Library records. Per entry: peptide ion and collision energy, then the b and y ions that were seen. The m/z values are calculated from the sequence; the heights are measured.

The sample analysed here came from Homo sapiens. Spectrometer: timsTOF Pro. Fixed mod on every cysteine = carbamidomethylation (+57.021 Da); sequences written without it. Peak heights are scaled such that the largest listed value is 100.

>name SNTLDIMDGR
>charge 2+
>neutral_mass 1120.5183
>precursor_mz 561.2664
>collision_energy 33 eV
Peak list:
303.13 [36%] [b3]
347.17 [45%] [y3]
478.21 [97%] [y4]
531.24 [43%] [b5]
591.29 [79%] [y5]
706.32 [100%] [y6]
819.40 [30%] [y7]
920.45 [43%] [y8]
1034.49 [35%] [y9]

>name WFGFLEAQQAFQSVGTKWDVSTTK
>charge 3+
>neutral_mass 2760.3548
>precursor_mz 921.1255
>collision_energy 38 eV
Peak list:
334.15 [61%] [b2]
391.18 [56%] [b3]
436.24 [98%] [y4]
538.24 [19%] [b4]
650.34 [19%] [y6]
651.33 [29%] [b5]
780.37 [39%] [b6]
836.41 [19%] [y7]
851.41 [36%] [b7]
891.95 [79%] [y16^2]
991.50 [64%] [y18^2]
1056.02 [54%] [y19^2]
1056.52 [100%] [b18^2]
1112.57 [76%] [y20^2]
1122.58 [7%] [y10]
1186.10 [19%] [y21^2]
1214.61 [58%] [y22^2]
1288.15 [37%] [y23^2]

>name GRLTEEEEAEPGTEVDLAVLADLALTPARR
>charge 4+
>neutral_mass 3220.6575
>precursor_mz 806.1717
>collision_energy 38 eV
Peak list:
449.29 [67%] [y8^2]
472.72 [71%] [b8^2]
499.31 [100%] [y4]
508.24 [53%] [b9^2]
542.32 [56%] [y10^2]
557.30 [52%] [b5]
600.36 [6%] [y5]
648.39 [54%] [y12^2]
686.35 [37%] [b6]
784.48 [6%] [y7]
797.97 [52%] [y15^2]
815.39 [50%] [b7]
847.50 [34%] [y16^2]
897.56 [23%] [y8]
912.02 [61%] [y17^2]
944.43 [58%] [b8]
962.55 [81%] [y18^2]
991.06 [46%] [y19^2]
1015.47 [38%] [b9]
1039.58 [58%] [y20^2]
1144.51 [11%] [b10]
1298.59 [36%] [b12]

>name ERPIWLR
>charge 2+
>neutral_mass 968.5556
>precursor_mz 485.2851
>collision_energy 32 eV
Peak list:
286.15 [99%] [b2]
474.28 [90%] [y3]
496.29 [13%] [b4]
587.37 [30%] [y4]
682.37 [100%] [b5]
684.42 [52%] [y5]